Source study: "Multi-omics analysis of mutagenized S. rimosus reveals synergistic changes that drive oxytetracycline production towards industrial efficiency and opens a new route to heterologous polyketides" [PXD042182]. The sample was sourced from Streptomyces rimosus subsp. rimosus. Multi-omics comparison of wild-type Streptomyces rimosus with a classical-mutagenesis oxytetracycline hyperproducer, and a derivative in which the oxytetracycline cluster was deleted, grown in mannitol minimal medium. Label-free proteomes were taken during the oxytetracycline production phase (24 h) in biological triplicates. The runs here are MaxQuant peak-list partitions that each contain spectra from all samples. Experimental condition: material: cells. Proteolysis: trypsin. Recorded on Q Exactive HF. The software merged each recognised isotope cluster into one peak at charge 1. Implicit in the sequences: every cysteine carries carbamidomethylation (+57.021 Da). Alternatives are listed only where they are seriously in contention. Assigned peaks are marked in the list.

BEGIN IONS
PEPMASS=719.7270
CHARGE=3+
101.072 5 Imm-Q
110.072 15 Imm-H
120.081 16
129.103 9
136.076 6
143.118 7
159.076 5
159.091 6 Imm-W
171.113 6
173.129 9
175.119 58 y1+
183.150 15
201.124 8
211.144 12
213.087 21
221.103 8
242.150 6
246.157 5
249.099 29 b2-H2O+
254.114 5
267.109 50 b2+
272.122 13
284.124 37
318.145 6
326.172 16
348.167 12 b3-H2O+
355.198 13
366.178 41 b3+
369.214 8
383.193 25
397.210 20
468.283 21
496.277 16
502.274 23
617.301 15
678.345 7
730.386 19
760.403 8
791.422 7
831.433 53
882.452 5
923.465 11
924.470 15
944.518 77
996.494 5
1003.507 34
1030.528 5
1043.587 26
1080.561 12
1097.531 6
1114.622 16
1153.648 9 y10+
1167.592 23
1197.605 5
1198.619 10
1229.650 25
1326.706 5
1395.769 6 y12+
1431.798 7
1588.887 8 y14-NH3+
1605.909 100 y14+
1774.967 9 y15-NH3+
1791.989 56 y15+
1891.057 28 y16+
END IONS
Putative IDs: {"EHVWPLIENGQVRPIVDR": "very likely, 90%"}
Modifications: none; Precursor mass error: +4.7 ppm; Explained intensity: 37%; Bonds covered: 6 of 17; Protein: Phthiocerol synthesis polyketide synthase type I PpsC (ppsC1, A0ABY3Z7M3); Protein positions: 281-298; Taxon: Streptomyces rimosus